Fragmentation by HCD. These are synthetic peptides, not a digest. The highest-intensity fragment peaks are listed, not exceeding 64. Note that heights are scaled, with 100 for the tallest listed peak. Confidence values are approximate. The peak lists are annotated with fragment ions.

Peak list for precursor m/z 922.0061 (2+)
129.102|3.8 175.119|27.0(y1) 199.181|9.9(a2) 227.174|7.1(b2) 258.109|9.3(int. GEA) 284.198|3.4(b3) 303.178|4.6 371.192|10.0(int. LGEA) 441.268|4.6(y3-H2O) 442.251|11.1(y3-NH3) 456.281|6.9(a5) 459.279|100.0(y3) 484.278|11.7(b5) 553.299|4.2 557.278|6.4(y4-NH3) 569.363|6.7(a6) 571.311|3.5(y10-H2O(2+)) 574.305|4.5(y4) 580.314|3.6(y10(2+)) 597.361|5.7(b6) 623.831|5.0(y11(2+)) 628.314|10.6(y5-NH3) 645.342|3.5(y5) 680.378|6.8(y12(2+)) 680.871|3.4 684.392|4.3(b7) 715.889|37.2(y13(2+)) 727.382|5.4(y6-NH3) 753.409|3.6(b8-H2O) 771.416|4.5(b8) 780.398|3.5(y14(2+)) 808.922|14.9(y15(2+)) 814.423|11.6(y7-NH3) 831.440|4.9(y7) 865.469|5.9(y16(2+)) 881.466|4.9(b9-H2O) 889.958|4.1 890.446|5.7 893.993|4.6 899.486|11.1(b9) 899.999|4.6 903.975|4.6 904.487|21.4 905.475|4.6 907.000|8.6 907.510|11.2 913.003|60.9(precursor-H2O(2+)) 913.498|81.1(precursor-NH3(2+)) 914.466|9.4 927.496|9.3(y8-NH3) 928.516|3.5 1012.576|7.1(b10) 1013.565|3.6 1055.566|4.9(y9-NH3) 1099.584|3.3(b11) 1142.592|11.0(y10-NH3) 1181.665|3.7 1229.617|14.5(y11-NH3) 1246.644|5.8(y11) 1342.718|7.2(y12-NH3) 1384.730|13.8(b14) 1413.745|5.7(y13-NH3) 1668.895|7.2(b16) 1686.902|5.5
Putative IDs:
#1 LLGEALSSQLSVADQRR 99%
Modifications: none
Formula: C77H135N25O27
Theoretical neutral mass: 1841.9959 Da
Bond coverage: 15 of 16
Residues the ladder does not order: Q15-R16